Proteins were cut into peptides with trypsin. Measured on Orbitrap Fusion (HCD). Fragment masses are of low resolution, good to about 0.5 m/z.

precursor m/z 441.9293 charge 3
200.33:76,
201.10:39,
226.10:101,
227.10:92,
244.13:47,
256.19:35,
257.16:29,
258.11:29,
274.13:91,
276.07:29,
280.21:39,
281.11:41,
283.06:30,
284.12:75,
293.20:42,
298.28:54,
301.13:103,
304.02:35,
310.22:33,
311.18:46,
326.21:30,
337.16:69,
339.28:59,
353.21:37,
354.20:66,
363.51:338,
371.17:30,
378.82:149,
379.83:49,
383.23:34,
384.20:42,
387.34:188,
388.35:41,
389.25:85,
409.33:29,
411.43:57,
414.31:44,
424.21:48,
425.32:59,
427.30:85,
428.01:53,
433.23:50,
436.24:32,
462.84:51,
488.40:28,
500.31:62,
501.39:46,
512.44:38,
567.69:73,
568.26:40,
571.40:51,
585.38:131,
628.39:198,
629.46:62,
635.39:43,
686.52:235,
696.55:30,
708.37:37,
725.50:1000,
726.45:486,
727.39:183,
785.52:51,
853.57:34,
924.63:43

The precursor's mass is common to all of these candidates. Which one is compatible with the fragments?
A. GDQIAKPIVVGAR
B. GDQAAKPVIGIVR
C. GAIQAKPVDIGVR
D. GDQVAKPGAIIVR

(D)

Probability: 99%
Fragment annotation: {"725.50": "y7+", "726.45": "y7+ iso1", "363.51": "y7++", "628.39": "y6+", "387.34": "y3+", "301.13": "b3+", "274.13": "y2+", "427.30": "y8++", "284.12": "b3-NH3+", "629.46": "y6+ iso1", "500.31": "y4+", "571.40": "y5+", "462.84": "y9++", "924.63": "y9+", "388.35": "y3+ iso1", "512.44": "y10++", "256.19": "y2-H2O+", "853.57": "y8+", "283.06": "b3-H2O+"}